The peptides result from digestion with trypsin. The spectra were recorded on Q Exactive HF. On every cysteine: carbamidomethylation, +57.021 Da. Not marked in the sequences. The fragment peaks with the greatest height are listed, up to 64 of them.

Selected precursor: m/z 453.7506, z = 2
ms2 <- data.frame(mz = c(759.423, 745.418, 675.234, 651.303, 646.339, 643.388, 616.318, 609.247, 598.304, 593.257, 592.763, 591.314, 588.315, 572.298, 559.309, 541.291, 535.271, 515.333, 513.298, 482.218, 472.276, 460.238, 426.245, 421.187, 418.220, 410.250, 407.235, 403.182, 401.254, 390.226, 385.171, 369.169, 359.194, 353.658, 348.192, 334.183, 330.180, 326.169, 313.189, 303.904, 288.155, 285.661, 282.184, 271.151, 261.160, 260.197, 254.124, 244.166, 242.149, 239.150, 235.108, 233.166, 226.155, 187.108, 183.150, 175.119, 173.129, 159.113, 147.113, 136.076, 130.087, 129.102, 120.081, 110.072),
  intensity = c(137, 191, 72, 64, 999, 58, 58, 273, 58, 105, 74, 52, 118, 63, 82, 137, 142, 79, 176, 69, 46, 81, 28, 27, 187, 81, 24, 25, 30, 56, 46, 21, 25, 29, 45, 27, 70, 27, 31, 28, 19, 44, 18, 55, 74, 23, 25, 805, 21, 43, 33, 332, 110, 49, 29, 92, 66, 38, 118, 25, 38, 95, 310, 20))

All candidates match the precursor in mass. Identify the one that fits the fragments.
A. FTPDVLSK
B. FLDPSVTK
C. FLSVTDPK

C: FLSVTDPK. The number of matched b and y ions is 2 for A, 4 for B and 9 for C.

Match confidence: 99%
Annotation:
imm F	120.081
y1-H2O	129.102
y1-NH3	130.087
y1	147.113
int SV-CO	159.113
int SV	187.108
y2-H2O	226.155
a2	233.166
y2	244.166
b2	261.160
y5-H2O++	271.151
int SVT	288.155
b3-H2O	330.180
b3	348.192
y3	359.194
int SVTD	403.182
y4	460.238
y5	559.309
y6	646.339
y7	759.423